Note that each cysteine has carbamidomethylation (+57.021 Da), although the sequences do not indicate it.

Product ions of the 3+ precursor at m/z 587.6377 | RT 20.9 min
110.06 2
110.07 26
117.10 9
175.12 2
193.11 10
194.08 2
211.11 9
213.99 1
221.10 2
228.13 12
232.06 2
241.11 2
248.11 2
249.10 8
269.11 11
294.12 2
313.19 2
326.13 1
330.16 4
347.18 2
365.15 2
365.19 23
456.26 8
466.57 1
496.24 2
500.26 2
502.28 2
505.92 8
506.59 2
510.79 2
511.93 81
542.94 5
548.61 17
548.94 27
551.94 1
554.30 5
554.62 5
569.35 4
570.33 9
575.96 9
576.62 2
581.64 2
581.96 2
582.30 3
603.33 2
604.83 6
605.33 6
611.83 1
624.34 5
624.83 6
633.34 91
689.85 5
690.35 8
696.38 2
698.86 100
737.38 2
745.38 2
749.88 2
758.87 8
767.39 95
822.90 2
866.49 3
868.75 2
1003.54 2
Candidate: VQHMGTSHGITRPSPR (99%)
Chemical formula: C73H121N27O22S
Calculated monoisotopic mass: 1759.8900 Da
Precursor mass error: +0.7 ppm
Explained intensity: 78%
Matched peaks: y1 +R = 175.12, y4 +PSP = 456.26, y9^2+ = 510.79, y10^2+ +S = 554.30, y11^2+ +T = 604.83, y12^2+ +G = 633.34, y13^2+ +M = 698.86, y14^2+ +H = 767.39, y14^3+ = 511.93, y15^3+ +Q = 554.62, b2 +VQ = 228.13, b3 +H = 365.19, b4 +M = 496.24, y6-NH3 = 696.38, y8-NH3 = 866.49, y9-NH3 = 1003.54, y9-NH3^2+ = 502.28, y12-H2O^2+ = 624.34, y12-NH3^2+ = 624.83, y13-NH3^2+ = 690.35, y14-NH3^2+ = 758.87, y15-NH3^2+ = 822.90, b2-NH3 = 211.11, b3-H2O = 347.18, precursor-H2O^3+ = 581.64, precursor-NH3^3+ = 581.96, internal-HM-CO = 241.11, internal-HM = 269.11, internal-HMG = 326.13, imm(H) = 110.07, precursor-NH3^3+ isotope = 582.30, y11^2+ isotope = 605.33

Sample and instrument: The sample analysed here came from Homo sapiens. Precursor fragmentation: HCD.